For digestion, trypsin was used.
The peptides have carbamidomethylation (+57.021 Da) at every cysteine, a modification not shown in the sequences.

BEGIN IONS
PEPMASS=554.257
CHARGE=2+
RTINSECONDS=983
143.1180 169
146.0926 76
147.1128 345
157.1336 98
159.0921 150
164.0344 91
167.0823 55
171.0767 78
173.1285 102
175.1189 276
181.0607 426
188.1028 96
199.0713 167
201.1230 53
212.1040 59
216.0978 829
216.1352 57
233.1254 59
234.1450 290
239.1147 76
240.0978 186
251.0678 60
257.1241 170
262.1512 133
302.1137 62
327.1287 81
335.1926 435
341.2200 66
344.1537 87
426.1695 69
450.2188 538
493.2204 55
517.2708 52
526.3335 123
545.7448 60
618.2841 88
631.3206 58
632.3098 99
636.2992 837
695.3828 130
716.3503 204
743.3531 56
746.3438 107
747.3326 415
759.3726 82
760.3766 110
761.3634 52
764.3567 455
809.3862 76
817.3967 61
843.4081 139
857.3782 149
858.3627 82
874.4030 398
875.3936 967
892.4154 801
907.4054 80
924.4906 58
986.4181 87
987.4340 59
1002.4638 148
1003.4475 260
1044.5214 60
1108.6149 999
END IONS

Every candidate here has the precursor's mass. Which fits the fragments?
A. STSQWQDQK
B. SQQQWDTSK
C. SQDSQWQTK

Final answer: B, SQQQWDTSK. Matches (b and y ions) = 1 for A, 9 for B and 3 for C.

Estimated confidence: 0.99
Interpreted peaks:
875.3936	y7-NH3
636.2992	y5
216.0978	b2
892.4154	y7
450.2188	y4
764.3567	y6
335.1926	y3
747.3326	y6-NH3
874.4030	y7-H2O
147.1128	y1
234.1450	y2
1003.4475	y8-NH3
257.1241	QQ internal
199.0713	b2-NH3
159.0921	imm(W)
1002.4638	y8-H2O
746.3438	y6-H2O
188.1028	a2
618.2841	y5-H2O
344.1537	b3
327.1287	b3-NH3
302.1137	WD internal
545.7448	prec-NH3^2+
216.1352	y2-H2O